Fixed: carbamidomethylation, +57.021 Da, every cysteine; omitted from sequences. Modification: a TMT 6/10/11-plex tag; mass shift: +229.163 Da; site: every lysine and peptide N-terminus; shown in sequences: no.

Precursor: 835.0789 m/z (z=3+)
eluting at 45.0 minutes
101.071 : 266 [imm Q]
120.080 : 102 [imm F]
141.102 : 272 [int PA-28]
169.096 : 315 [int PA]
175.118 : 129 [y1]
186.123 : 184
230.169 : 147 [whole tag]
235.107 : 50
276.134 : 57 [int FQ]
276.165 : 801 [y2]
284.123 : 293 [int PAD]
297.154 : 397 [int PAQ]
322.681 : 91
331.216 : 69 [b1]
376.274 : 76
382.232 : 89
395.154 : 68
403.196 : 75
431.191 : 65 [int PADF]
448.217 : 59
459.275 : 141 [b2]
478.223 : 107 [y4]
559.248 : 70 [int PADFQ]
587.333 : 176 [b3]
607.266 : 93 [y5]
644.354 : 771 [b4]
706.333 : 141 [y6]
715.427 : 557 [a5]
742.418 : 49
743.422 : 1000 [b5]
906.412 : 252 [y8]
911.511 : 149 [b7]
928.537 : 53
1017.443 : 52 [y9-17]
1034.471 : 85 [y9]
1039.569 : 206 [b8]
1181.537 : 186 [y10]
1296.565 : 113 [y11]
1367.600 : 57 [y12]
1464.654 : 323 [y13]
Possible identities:
1. TQQGVPAQPADFQAEVESDTR, 99%
Molecular formula: C103[13C]4H168N29[15N]O39 | Theoretical neutral mass: 2502.2189 Da | Precursor mass error: -1.6 ppm | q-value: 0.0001 | Taxon: Homo sapiens | Order not shown by the fragments: P6-A7, A14-E15, S18-D19

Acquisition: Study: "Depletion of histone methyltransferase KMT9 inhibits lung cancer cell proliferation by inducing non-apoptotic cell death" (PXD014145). The origin of the sample is Homo sapiens. The digestion used trypsin. Instrument = Q Exactive; fragmentation = HCD.